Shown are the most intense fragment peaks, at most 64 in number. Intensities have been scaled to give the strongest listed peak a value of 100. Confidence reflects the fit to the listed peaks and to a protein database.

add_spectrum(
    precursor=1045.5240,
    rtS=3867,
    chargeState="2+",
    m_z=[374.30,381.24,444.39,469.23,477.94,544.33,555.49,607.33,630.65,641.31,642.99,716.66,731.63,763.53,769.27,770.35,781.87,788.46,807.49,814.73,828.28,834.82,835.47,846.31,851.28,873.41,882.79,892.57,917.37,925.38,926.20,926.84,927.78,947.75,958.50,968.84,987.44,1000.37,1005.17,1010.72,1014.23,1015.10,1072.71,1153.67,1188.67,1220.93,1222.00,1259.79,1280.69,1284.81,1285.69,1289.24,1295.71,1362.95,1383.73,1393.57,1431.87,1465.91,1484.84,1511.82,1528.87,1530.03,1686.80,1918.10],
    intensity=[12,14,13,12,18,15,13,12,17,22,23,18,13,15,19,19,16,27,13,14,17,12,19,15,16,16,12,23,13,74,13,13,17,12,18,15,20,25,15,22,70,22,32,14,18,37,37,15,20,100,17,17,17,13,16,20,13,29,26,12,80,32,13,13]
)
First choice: VGTC(cam)GSPFPDM(ox)PLAALAITR
Assignment confidence: highly likely, 90%
Next best: n/a
Molecular formula: C91H148N24O28S2; Calculated mass: 2089.0336 Da; Bonds covered: 5 of 19; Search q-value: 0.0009; Protein match: Nucleoside phosphorylase (TCDM_03298, V5BP86); Location: 138-157; Measured neutral mass: 2089.033 Da
Matched peaks:
mz,ion
1284.81,y(12)
1528.87,y(14)
925.38,y(9)
1530.03,y(14) isotope
1072.71,y(10)
788.46,b(8)-H2O
1000.37,b(10)-H2O
642.99,y(12)++
641.31,b(7)-H2O
716.66,y(13)++
1285.69,y(12) isotope
544.33,b(6)-H2O
555.49,y(5)-H2O
1431.87,y(13)
926.20,y(9) isotope
1511.82,y(14)-NH3

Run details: Material from Trypanosoma cruzi Dm28c was analysed. Experimental condition: strain: Dm28c; genotype: wild type. Peptides were generated by digestion with trypsin. Instrument = LTQ Orbitrap XL ETD. Fragment m/z values are accurate only to about 0.5.